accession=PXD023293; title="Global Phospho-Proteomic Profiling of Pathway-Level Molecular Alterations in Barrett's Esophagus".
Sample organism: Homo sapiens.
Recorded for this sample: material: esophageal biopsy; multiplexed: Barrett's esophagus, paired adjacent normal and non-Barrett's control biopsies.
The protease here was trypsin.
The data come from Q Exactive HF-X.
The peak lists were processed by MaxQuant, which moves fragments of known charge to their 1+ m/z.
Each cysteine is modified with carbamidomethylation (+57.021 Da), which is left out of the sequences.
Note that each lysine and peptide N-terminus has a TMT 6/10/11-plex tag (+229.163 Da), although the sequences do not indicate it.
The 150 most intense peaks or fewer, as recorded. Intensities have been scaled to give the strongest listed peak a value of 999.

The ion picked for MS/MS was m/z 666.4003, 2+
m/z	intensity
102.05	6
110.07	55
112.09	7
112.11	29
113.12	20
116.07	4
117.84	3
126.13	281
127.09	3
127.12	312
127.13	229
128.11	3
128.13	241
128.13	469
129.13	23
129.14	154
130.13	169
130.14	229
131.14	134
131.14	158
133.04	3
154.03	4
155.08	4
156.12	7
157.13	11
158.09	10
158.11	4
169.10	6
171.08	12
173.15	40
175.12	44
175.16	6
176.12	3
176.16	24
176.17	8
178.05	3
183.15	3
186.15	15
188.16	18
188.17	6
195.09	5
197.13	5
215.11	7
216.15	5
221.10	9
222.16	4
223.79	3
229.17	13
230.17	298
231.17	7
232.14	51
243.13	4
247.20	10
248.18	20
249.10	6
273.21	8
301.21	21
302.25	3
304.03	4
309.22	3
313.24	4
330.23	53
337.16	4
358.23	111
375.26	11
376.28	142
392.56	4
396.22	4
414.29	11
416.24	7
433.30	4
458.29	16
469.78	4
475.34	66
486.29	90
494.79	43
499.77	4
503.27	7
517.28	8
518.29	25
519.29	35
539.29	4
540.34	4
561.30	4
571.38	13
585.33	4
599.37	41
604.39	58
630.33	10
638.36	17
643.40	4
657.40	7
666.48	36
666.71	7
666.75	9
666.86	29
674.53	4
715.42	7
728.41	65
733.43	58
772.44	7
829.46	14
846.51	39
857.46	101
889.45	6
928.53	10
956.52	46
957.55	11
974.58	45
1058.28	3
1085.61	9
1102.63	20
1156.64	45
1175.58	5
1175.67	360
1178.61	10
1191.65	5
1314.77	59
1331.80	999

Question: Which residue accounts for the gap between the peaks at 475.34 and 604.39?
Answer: The match is glutamate (E): gap 129.05, residue mass 129.04.

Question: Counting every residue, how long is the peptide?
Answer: Length: 7 residues.

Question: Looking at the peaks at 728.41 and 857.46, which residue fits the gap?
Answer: With a residue mass of 129.04, glutamate (E) matches the gap of 129.05.

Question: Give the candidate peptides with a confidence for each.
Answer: QQLEEVK
Match probability: 99%

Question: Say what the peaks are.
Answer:
y1 376.28
y2 475.34
y3 604.39
y4 733.43
y5 846.51
y6 974.58
b1 358.23
b2 486.29
b3 599.37
b4 728.41
b5 857.46
b6 956.52
y4-H2O 715.42
y6-NH3 957.55
a1 330.23
a2 458.29
a3 571.38
a5 829.46
a6 928.53
p-H2O²⁺ 657.40
p 1331.80
imm. E 102.05
tag ion 230.17
reporter ion 126.13
reporter ion 127.12
reporter ion 127.13
reporter ion 128.13
reporter ion 128.13
reporter ion 129.13
reporter ion 129.14
reporter ion 130.13
reporter ion 130.14
reporter ion 131.14
reporter ion 131.14
tag ion iso1 231.17

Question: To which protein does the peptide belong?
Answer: RUN and FYVE domain-containing protein 1 (RUFY1, Q96T51), residues 454 to 460; the same sequence is also encoded elsewhere (other genes: 1).

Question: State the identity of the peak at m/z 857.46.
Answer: Identity of m/z 857.46: b5 - the first 5 residues (QQLEE), charge 1+.